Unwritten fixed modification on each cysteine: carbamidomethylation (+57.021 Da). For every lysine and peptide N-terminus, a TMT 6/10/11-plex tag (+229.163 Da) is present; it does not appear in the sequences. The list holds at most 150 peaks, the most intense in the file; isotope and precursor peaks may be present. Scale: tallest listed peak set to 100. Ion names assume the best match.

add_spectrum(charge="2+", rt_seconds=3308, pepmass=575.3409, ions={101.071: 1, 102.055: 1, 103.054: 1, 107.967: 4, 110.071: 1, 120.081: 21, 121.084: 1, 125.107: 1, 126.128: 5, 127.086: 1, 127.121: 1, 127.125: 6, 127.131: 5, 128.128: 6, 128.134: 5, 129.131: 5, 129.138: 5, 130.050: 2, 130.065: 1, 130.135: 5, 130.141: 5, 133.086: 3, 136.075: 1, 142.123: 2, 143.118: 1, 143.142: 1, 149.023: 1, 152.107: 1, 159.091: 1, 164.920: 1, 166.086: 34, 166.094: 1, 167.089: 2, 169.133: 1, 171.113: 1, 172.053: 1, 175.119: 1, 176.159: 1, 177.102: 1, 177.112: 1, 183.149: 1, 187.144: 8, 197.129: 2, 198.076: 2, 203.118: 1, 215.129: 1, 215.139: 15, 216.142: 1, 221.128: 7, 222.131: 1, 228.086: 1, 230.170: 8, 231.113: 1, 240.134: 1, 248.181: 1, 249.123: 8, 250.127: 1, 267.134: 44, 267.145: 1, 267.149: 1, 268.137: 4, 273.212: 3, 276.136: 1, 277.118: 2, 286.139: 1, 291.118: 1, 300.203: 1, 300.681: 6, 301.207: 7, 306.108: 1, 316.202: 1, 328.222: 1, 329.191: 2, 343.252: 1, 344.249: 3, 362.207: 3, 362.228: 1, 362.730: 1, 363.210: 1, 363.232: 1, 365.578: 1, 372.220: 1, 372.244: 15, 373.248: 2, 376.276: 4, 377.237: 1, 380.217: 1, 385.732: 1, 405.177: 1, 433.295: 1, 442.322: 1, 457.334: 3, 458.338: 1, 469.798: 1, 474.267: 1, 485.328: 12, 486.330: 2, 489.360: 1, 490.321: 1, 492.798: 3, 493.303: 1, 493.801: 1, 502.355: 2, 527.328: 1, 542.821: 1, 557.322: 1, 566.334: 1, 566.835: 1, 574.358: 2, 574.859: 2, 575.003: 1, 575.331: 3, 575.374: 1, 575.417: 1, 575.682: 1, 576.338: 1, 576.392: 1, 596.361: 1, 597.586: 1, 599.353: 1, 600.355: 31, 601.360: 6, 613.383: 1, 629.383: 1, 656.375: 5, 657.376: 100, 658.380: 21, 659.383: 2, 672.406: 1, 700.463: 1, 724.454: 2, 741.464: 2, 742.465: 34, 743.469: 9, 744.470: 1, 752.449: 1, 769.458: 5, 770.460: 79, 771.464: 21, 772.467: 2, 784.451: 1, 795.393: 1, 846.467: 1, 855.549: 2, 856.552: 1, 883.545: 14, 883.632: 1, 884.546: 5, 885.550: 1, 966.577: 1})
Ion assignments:
imm. F	120.081
imm. F M+1	121.084
reporter	126.128
reporter	127.121
reporter	127.125
reporter	127.131
reporter	128.128
reporter	128.134
reporter	129.131
reporter	129.138
reporter	130.135
reporter	130.141
GI-CO internal	143.118
y1	166.086
y1 M+1	167.089
GI internal	171.113
IT-CO internal	187.144
IT-H2O internal	197.129
IT internal	215.139
IT internal M+1	216.142
tag ion	230.170
y2-H2O	249.123
y2-H2O M+1	250.127
y2	267.134
y2 M+1	268.137
a1	273.212
IDG internal	286.139
b1	301.207
IIT internal	328.222
a2	344.249
y3-H2O	362.207
y3-H2O M+1	363.210
b2	372.244
b2 M+1	373.248
y3	380.217
a3	457.334
a3 M+1	458.338
b3	485.328
b3 M+1	486.330
precursor-H2O++	566.334
precursor-H2O++ M+1	566.835
b4	600.355
b4 M+1	601.360
a5	629.383
b5	657.376
b5 M+1	658.380
b5 M+2	659.383
a6	742.465
a6 M+1	743.469
a6 M+2	744.470
b6-H2O	752.449
b6	770.460
b6 M+1	771.464
b6 M+2	772.467
a7	855.549
a7 M+1	856.552
b7	883.545
b7 M+1	884.546
b7 M+2	885.550
b8-H2O	966.577
Likeliest peptide: AAIDGIITF
How sure: 99%
Monoisotopic mass: 1148.6644 Da
Share of listed intensity explained: 85%
Neutral mass: 1148.667 Da

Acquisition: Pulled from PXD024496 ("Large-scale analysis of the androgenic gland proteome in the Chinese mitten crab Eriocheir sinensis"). The sample material stems from Eriocheir sinensis. Enzyme used for proteolysis: trypsin. Precursors were fragmented using HCD; instrument: Q Exactive HF.